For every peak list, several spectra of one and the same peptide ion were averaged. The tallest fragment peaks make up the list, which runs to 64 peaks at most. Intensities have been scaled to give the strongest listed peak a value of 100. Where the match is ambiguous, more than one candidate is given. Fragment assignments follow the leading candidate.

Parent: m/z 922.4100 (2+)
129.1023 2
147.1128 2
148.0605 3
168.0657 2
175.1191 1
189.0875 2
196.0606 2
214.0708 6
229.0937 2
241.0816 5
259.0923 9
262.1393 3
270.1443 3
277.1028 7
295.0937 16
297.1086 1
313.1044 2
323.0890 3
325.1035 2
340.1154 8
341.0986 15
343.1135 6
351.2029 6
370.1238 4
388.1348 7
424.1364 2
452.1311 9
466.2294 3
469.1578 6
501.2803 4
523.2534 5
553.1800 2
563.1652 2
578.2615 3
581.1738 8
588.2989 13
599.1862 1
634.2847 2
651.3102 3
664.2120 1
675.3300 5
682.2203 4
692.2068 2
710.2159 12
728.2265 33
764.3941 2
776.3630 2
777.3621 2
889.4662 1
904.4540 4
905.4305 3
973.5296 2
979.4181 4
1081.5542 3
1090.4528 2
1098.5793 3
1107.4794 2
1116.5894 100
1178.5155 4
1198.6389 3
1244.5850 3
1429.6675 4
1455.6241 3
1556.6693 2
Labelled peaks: 147.11 (y1); 262.14 (y2); 578.26 (y5); 777.36 (y7); 979.42 (y9); 1107.48 (y10); 1178.52 (y11); 1455.62 (y14); 1556.67 (y15); 189.09 (b2); 129.10 (y1-H2O); 1090.45 (y10-NH3); 270.14 (b3-H2O)
Proposed peptides: {"STVTGGYAQSDAQGQMN(deam)K": "90%"}
Modified residues: deamidation on N17; Bonds covered: 10 of 17; Organism: Escherichia coli; Residues the ladder does not order: S1-T2, G5-Y7, S10-D11, A12-Q13, G14-M16

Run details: Sample: Escherichia coli. Dissociation method: HCD.